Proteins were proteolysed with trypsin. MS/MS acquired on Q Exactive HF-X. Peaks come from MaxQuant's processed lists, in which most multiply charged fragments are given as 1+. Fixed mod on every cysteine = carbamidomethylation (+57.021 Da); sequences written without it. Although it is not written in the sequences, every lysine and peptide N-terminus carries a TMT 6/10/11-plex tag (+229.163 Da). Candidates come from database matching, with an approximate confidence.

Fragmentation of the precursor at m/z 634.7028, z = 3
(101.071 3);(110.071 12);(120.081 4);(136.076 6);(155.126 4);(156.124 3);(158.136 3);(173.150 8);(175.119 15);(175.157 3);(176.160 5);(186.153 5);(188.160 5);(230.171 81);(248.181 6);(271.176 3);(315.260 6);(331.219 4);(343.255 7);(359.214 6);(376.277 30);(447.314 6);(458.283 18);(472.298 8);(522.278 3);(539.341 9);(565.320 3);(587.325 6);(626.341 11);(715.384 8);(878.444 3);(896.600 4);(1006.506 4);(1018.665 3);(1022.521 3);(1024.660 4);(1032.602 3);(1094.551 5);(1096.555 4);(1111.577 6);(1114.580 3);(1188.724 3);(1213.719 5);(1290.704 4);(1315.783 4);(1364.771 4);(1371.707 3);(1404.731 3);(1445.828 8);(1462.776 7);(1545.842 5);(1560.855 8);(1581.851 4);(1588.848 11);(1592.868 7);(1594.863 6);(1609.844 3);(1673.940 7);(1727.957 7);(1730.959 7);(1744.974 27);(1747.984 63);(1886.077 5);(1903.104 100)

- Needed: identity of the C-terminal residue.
  Lysine [K].

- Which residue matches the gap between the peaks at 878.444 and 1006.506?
  The separation is 128.062, consistent with glutamine (Q) at residue mass 128.059.

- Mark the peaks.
  101.071 immonium Q | 136.076 immonium Y | 230.171 whole tag | 315.260 a1 | 343.255 b1 | 376.277 y1 | 458.283 b2 | 539.341 y2 | 587.325 b3 | 715.384 b4 | 878.444 b5 | 896.600 y3 | 1006.506 b6 | 1024.660 y4 | 1315.783 y6

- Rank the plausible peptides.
  LDEQYQKYK 99%